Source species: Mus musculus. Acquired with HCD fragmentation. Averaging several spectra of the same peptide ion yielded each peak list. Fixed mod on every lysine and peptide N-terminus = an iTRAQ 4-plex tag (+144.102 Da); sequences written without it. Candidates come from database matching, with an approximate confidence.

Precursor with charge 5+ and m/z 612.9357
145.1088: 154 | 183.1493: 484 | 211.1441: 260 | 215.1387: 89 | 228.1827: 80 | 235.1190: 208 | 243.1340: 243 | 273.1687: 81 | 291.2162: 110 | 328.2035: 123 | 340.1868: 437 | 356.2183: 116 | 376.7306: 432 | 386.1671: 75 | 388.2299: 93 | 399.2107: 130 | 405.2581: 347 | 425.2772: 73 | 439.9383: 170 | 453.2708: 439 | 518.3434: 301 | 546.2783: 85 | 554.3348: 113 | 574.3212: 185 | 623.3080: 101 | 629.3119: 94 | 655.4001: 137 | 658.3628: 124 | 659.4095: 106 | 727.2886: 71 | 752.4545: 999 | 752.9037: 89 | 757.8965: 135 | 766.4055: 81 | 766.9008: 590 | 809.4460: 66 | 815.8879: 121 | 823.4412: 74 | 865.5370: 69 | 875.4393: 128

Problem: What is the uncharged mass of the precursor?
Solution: First m/z − 1.00728, then × 5: 3059.642 Da.

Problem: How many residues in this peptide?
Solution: It contains 23 residues.

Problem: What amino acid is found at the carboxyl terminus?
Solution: K, lysine.

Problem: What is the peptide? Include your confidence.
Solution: QGS[Phospho]FTIDKPSSNIPIELIPHINK, firm

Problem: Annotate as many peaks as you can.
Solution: 145.1088: intact tag, 183.1493: int. IP-CO, 211.1441: int. IP, 215.1387: int. TI, 235.1190: int. PH, 243.1340: int. IE, 273.1687: b1, 291.2162: y1, 328.2035: y4++, 340.1868: int. PIE, 356.2183: int. IEL, 376.7306: y5++, 386.1671: int. PSSN, 388.2299: y2-NH3, 399.2107: b3-H3PO4, 405.2581: y2, 439.9383: y10+++, 453.2708: int. IPIE, 518.3434: y3, 546.2783: b4-H3PO4, 554.3348: y8++, 574.3212: b8-H3PO4++, 623.3080: b8++, 655.4001: y4, 659.4095: y10++, 727.2886: b5-H2O, 752.4545: y5, 766.9008: b12-H3PO4++, 815.8879: b12++, 823.4412: b13-H3PO4++, 865.5370: y6, 875.4393: b7-H3PO4

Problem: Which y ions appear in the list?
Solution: y1, y2, y3, y4, y5, y6, y8 and y10.